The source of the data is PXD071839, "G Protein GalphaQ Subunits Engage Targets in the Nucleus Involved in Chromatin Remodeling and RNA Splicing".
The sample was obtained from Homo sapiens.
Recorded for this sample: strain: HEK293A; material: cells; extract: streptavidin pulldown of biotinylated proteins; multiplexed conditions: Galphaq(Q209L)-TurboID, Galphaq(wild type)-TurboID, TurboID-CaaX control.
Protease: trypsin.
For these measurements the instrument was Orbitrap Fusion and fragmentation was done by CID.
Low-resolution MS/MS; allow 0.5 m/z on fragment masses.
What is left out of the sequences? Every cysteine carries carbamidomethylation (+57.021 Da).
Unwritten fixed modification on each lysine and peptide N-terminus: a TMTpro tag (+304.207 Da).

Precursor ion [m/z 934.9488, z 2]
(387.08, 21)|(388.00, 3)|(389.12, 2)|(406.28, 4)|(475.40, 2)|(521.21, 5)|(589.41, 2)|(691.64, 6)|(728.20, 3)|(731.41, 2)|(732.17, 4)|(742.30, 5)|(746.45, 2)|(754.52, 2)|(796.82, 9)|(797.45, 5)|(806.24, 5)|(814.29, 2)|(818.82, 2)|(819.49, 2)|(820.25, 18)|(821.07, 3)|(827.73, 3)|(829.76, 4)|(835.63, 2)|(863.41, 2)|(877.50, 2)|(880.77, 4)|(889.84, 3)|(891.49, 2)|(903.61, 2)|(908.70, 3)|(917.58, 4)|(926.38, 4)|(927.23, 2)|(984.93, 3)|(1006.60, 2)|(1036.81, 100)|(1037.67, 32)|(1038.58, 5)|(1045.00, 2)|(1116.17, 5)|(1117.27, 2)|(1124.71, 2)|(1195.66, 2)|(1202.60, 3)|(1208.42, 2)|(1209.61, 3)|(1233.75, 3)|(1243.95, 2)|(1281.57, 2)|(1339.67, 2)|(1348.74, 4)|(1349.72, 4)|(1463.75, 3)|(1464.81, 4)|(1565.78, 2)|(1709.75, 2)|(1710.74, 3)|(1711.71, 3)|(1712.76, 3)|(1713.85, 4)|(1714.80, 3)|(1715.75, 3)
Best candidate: GLLCEENIDDCAR [probable, 90%]
Calculated mass: 1867.8729 Da | Precursor mass error: +5.4 ppm | Bond coverage: 8 of 12 | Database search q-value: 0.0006 | Source protein: Neurogenic locus notch homolog protein 2 (NOTCH2, Q04721) | Residues: 1219-1231 | Species: Homo sapiens | Neutral mass: 1867.883 Da
Peak annotations:
(387.08, 21) = n/a|(388.00, 3) = n/a|(389.12, 2) = n/a|(406.28, 4) = y3|(475.40, 2) = b2|(521.21, 5) = y4|(589.41, 2) = n/a|(691.64, 6) = n/a|(728.20, 3) = n/a|(731.41, 2) = n/a|(732.17, 4) = n/a|(742.30, 5) = n/a|(746.45, 2) = n/a|(754.52, 2) = y12^2+|(796.82, 9) = n/a|(797.45, 5) = n/a|(806.24, 5) = n/a|(814.29, 2) = n/a|(818.82, 2) = n/a|(819.49, 2) = n/a|(820.25, 18) = n/a|(821.07, 3) = n/a|(827.73, 3) = n/a|(829.76, 4) = n/a|(835.63, 2) = n/a|(863.41, 2) = y7|(877.50, 2) = b5|(880.77, 4) = n/a|(889.84, 3) = n/a|(891.49, 2) = n/a|(903.61, 2) = n/a|(908.70, 3) = n/a|(917.58, 4) = n/a|(926.38, 4) = n/a|(927.23, 2) = n/a|(984.93, 3) = n/a|(1006.60, 2) = b6|(1036.81, 100) = n/a|(1037.67, 32) = n/a|(1038.58, 5) = n/a|(1045.00, 2) = n/a|(1116.17, 5) = n/a|(1117.27, 2) = n/a|(1124.71, 2) = n/a|(1195.66, 2) = n/a|(1202.60, 3) = n/a|(1208.42, 2) = n/a|(1209.61, 3) = n/a|(1233.75, 3) = b8|(1243.95, 2) = n/a|(1281.57, 2) = y10|(1339.67, 2) = n/a|(1348.74, 4) = b9|(1349.72, 4) = b9 13C|(1463.75, 3) = b10|(1464.81, 4) = n/a|(1565.78, 2) = n/a|(1709.75, 2) = n/a|(1710.74, 3) = n/a|(1711.71, 3) = n/a|(1712.76, 3) = n/a|(1713.85, 4) = n/a|(1714.80, 3) = n/a|(1715.75, 3) = n/a